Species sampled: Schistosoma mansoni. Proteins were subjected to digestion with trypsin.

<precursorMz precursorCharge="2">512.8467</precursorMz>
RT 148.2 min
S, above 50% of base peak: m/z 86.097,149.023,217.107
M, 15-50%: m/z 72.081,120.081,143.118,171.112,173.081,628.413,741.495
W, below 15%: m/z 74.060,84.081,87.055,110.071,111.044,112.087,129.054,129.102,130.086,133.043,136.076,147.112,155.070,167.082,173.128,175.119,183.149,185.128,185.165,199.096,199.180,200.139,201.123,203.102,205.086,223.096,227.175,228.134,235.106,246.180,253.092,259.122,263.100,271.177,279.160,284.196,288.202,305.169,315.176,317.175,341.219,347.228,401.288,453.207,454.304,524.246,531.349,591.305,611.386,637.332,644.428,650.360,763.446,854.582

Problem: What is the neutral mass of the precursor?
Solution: In daltons, 1023.679, from (m/z − 1.00728) × 2.

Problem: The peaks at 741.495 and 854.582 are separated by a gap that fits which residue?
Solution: The residue mass of leucine or isoleucine (L/I) is 113.084, which matches the gap of 113.087.

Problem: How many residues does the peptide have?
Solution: 9 residues long.

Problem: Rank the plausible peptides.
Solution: AVLINLLLR
Probability: 99%

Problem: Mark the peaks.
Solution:
| m/z | ion |
|---|---|
| 72.081 | imm(V) |
| 86.097 | imm(L/I) |
| 87.055 | imm(N) |
| 112.087 | imm(R-NH3) |
| 143.118 | a(2) |
| 171.112 | b(2) |
| 175.119 | y(1) |
| 271.177 | y(2)-NH3 |
| 284.196 | b(3) |
| 288.202 | y(2) |
| 341.219 | int LIN |
| 401.288 | y(3) |
| 454.304 | int LINL |
| 611.386 | y(5)-NH3 |
| 628.413 | y(5) |
| 741.495 | y(6) |
| 854.582 | y(7) |